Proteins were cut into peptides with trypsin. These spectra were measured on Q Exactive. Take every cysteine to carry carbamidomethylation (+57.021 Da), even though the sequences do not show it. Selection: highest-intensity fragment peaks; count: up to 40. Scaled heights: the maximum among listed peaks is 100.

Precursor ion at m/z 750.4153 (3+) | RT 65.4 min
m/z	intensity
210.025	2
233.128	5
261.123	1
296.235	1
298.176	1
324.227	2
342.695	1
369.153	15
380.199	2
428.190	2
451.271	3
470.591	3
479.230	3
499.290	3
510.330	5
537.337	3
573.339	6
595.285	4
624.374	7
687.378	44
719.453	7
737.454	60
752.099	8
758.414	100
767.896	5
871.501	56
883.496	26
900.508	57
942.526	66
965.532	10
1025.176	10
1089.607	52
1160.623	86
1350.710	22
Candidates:
  SPLLVNIYPYFAIANNQAIK (0.99)
Modifications: none
Theoretical neutral mass: 2248.2256 Da
Precursor mass error: -0.7 ppm
Share of listed intensity explained: 87%
Backbone bonds with an ion: 11 of 19
Order taken from the database: S1-L3, L4-V5, P9-Y10, N16-K20
Peaks accounted for: 573.339 y5, 687.378 y6, 758.414 y7, 871.501 y8, 942.526 y9, 1089.607 y10, 298.176 b3, 510.330 b5, 624.374 b6, 737.454 b7, 900.508 b8, 1160.623 b10, 719.453 b7-H2O, 883.496 b8-NH3, 233.128 internal-YP-CO, 261.123 internal-YP, 324.227 internal-PLL, 428.190 internal-ANNQ, 479.230 internal-PYFA, 537.337 internal-PLLVN